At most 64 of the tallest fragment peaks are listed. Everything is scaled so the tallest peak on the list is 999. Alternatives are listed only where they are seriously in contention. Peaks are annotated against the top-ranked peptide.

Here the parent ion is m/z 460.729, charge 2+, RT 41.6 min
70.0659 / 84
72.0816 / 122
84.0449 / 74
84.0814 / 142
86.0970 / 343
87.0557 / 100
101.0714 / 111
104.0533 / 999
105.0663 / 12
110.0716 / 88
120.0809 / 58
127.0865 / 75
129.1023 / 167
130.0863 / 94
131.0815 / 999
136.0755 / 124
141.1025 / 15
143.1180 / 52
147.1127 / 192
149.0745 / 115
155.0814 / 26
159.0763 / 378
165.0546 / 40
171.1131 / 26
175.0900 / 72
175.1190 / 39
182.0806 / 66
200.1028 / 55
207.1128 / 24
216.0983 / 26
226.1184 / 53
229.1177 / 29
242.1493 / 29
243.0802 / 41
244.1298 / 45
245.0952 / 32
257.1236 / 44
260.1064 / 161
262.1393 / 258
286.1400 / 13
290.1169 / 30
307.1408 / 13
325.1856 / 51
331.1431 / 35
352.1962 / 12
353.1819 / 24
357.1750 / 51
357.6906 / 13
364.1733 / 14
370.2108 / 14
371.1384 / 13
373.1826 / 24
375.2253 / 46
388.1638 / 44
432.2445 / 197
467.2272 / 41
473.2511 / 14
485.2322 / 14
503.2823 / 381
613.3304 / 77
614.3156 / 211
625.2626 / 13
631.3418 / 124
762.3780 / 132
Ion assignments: 84.04 (imm. Q-NH3); 84.08 (imm. K-NH3); 86.10 (imm. L/I); 101.07 (imm. Q); 104.05 (imm. M); 129.10 (y1-H2O+); 130.09 (y1-NH3+); 131.08 (a2+); 143.12 (internal GI-CO); 147.11 (y1+); 159.08 (b2+); 171.11 (internal GI); 200.10 (internal QA); 229.12 (internal ID); 242.15 (internal AGI); 244.13 (y2-H2O+); 257.12 (internal QAG); 260.11 (internal MQ); 262.14 (y2+); 286.14 (internal GID); 290.12 (b3+); 331.14 (internal AMQ); 357.18 (internal AGID); 370.21 (internal QAGI); 373.18 (y7-NH3++); 375.23 (y3+); 388.16 (internal MQAG); 432.24 (y4+); 503.28 (y5+); 613.33 (y6-H2O+); 614.32 (y6-NH3+); 631.34 (y6+); 762.38 (y7+)
Leading candidate: SAMQAGIDK
Reliability: high
Other possibilities: none close
Modified residues: none
Molecular formula: C37H65N11O14S
Calculated mass: 919.4433 Da
Bond coverage: 7 of 8
Observed mass: 919.443 Da

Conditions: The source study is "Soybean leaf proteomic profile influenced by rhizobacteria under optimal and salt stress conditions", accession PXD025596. Material from Glycine max was analysed. Enzyme: trypsin. Instrument | Q Exactive HF.